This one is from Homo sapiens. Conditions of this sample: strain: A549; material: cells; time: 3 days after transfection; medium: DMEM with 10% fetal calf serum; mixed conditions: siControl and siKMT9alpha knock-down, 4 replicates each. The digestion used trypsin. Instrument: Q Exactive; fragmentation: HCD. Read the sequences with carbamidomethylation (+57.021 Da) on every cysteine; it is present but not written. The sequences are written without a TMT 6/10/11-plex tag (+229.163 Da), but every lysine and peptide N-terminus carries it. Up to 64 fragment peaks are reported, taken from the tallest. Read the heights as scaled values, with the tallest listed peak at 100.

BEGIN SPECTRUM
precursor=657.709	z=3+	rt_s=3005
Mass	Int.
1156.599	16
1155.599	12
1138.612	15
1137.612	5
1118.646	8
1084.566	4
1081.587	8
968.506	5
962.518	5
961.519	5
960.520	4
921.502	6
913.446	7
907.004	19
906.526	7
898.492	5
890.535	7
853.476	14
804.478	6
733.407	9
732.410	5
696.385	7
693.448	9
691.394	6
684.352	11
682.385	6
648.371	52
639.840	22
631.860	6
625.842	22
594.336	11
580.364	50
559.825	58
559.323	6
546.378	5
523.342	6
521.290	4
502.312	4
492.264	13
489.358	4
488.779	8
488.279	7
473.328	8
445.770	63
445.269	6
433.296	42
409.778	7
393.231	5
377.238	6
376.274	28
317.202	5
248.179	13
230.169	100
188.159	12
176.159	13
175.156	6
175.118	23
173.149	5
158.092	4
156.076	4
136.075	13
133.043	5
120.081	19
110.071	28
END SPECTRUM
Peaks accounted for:
376.274: y1 +K
433.296: y2 +G
580.364: y3 +F
693.448: y4 +I
853.476: y5 +C
968.506: y6 +D
1081.587: y7 +L
317.202: b1 +S
890.535: b4 +KTD
445.770: b4^2
502.312: b5^2 +L
1118.646: b6 +D
559.825: b6^2
639.840: b7^2 +C
696.385: b8^2 +I
120.081: immonium F
133.043: immonium C(cam)
230.169: cleaved tag
Match: SKTDLDCIFGK
P(correct): 0.99
PTMs: only the fixed ones
Share of listed intensity explained: 50%
Bond coverage: 8 of 10
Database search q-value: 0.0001
Organism: Homo sapiens